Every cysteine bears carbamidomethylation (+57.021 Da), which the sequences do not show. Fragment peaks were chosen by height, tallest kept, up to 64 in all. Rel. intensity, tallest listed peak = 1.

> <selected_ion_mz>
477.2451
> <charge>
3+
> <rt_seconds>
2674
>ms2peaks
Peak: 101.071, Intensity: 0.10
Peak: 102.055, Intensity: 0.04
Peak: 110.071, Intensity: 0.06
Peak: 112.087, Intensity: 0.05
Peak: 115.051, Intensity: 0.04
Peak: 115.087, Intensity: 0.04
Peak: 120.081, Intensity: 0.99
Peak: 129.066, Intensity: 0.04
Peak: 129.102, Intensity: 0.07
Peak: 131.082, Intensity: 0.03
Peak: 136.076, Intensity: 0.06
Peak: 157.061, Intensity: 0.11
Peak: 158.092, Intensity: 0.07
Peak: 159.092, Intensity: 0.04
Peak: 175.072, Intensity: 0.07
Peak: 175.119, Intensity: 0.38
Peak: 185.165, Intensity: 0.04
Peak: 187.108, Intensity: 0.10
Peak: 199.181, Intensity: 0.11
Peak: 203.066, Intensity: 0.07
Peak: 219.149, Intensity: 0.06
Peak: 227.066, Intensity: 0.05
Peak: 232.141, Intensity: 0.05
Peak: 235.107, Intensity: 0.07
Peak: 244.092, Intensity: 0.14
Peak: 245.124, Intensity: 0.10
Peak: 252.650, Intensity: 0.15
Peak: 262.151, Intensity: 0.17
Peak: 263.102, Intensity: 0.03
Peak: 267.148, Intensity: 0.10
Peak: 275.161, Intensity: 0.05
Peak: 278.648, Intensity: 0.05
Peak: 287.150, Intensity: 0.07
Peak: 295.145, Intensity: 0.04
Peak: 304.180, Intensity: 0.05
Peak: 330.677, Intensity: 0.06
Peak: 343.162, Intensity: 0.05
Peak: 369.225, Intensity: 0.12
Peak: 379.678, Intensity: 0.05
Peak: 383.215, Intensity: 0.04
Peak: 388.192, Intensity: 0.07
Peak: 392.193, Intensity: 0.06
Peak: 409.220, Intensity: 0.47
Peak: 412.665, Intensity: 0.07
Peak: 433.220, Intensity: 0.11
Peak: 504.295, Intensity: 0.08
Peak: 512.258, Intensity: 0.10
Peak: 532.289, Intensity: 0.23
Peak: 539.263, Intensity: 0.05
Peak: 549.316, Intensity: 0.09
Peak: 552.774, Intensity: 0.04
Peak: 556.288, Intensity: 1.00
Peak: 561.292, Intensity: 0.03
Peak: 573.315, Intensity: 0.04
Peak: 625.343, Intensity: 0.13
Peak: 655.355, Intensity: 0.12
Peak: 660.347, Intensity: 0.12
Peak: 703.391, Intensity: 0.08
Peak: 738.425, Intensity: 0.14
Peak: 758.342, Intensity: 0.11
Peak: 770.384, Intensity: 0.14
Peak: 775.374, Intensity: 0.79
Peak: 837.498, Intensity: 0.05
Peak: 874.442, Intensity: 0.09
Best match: FREVQDVFFSR - confident
Modified residues: none | Formula: C66H96N18O18 | Calculated mass: 1428.7150 Da | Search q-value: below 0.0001 | Taxon: Frankia alni | Residues the ladder does not order: F1-R2
Ion assignments:
175.119  y(1)+
262.151  y(2)+
409.220  y(3)+
556.288  y(4)+
278.648  y(4)++
655.355  y(5)+
770.384  y(6)+
304.180  b(2)+
433.220  b(3)+
532.289  b(4)+
660.347  b(5)+
330.677  b(5)++
775.374  b(6)+
388.192  b(6)++
874.442  b(7)+
158.092  y(1)-NH3+
245.124  y(2)-NH3+
392.193  y(3)-NH3+
539.263  y(4)-NH3+
287.150  b(2)-NH3+
758.342  b(6)-NH3+
379.678  b(6)-NH3++
504.295  a(4)+
235.107  FS internal
244.092  QD internal
267.148  FF-CO internal
295.145  FF internal
343.162  VQD internal
101.071  imm. Q
102.055  imm. E
112.087  imm. R-NH3
120.081  imm. F
Apparently also in the isolation window: SDFDQVLLEHAR, 3+, precursor 477.24. Ions: b(2)+ 203.066, y(3)+ 383.215, y(4)+ 512.258, y(5)+ 625.343, y(6)+ 738.425, y(7)+ 837.498

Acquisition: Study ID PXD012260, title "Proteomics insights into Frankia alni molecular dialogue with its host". Source organism: Frankia alni ACN14a. Sample conditions: strain: ACN14a. The enzyme used for digestion was trypsin. The measurements were made on Q Exactive.